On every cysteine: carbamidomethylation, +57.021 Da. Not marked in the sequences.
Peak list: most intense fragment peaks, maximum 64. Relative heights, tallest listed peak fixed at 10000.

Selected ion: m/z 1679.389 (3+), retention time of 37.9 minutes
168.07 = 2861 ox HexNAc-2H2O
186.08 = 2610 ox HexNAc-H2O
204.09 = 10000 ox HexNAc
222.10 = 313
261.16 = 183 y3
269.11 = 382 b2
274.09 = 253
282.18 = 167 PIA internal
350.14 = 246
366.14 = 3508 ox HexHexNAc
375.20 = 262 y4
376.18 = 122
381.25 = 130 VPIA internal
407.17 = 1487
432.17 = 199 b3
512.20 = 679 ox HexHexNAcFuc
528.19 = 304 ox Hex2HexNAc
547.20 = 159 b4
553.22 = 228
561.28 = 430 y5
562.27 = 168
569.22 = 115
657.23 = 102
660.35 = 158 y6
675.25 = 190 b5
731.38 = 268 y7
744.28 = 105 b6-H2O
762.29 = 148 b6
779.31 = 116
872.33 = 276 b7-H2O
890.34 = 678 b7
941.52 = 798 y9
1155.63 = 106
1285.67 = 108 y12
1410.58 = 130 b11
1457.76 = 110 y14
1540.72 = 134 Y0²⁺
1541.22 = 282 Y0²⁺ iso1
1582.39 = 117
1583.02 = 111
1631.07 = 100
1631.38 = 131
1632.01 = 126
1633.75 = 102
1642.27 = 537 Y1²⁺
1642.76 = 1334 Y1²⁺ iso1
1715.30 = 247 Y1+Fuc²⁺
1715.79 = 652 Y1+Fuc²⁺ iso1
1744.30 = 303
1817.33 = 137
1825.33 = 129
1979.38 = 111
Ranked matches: {"MHYDQSQPPYYNVTAMNVPIAVWNGGK with an N-glycan of about 1956 Da, composition not settled": "90%"}
Measured neutral mass: 5035.145 Da

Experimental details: Proteins were digested with trypsin. Precursors were fragmented using HCD.